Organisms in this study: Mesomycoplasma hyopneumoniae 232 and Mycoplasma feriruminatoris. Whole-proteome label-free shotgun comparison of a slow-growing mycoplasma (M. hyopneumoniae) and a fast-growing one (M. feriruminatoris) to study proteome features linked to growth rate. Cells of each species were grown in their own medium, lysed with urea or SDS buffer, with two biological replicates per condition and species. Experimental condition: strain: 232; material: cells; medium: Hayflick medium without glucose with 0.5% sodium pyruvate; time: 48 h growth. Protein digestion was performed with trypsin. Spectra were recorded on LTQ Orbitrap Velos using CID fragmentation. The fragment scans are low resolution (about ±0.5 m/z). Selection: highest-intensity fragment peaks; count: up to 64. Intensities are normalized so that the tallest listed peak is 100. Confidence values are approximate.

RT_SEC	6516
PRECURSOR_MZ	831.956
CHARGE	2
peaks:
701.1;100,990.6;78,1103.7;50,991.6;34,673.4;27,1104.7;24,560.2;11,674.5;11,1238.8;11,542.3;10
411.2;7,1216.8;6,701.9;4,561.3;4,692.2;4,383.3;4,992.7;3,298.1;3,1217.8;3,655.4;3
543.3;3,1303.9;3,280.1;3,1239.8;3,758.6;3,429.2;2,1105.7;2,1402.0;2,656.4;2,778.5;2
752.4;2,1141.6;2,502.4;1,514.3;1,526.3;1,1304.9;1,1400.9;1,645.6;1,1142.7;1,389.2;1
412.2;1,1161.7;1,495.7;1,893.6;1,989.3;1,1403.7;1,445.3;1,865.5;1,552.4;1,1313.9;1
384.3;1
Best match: FDPSILPDYIIELK
Confidence: near certain
Could also be: nothing close
Modified residues: none
Chemical formula: C80H123N15O23
Theoretical neutral mass: 1661.8916 Da
Matched intensity: 85%
Bond coverage: 9 of 13
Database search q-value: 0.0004
From protein: Phosphotriesterase-related protein (mhp389, Q600R5)
Position in protein: 332-345
Order taken from the database: P7-D8, Y9-I10, I11-E12, L13-K14
Annotated peaks:
- 502.4: y4+
- 542.3: b5-H2O+
- 543.3: b5-H2O+ 13C
- 560.2: b5+
- 561.3: b5+ 13C
- 655.4: b6-H2O+
- 656.4: b6-H2O+ 13C
- 673.4: b6+
- 674.5: b6+ 13C
- 692.2: y12-H2O++
- 701.1: y12++
- 758.6: y13++
- 778.5: y6+
- 990.6: y8+
- 991.6: y8+ 13C
- 1103.7: y9+
- 1104.7: y9+ 13C
- 1216.8: y10+
- 1217.8: y10+ 13C
- 1303.9: y11+
- 1304.9: y11+ 13C
- 1403.7: b12+